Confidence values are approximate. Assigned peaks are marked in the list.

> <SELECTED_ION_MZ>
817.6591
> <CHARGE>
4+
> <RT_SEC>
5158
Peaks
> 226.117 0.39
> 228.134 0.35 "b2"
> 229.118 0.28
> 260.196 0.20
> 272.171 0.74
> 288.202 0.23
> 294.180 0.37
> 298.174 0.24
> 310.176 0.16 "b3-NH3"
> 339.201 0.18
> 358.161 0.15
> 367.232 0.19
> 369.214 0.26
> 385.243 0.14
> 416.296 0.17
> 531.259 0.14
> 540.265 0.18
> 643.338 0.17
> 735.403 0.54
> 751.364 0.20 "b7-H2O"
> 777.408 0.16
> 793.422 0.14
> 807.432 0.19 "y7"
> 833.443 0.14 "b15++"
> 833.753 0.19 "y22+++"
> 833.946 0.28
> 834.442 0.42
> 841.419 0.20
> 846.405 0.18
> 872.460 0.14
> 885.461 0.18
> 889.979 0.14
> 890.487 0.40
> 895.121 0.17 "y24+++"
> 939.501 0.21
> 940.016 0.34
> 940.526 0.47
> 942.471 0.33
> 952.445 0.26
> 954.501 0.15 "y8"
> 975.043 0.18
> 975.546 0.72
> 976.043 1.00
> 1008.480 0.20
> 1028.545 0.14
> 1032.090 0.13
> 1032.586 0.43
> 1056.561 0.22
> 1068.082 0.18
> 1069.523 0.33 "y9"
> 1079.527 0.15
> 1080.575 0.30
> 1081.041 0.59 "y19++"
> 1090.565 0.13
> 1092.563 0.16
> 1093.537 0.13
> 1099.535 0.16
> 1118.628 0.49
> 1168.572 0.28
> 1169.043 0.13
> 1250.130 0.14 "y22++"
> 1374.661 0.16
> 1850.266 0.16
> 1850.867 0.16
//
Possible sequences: {"QVVEEPSPQLPADKFSAEFVDFTSQCLKK": "probable, 90%"}
Calculated monoisotopic mass: 3266.6169 Da
Precursor mass error: -2.9 ppm
Matched intensity: 16%
Protein's organism: Homo sapiens
Order taken from the database: Q1-V2, V3-E5, P6-S7, P8-L10, P11-F15, S16-V20, T23-K29
Likely co-fragmented peptide: GILTLKYPIEHGIITNWDDMEKIWHHTFYNELR, 5+, precursor 817.42. Ions: y2 288.202, b4 385.243, y6 841.419, y7 942.471, y8 1079.527

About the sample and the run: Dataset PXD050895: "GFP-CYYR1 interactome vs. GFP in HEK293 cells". Species sampled: Homo sapiens. Sample conditions: strain: HEK293; material: cell lysate; extract: GFP-Trap affinity pull-down. The digesting enzyme was trypsin. Fragmentation by HCD; spectra measured on Q Exactive HF-X.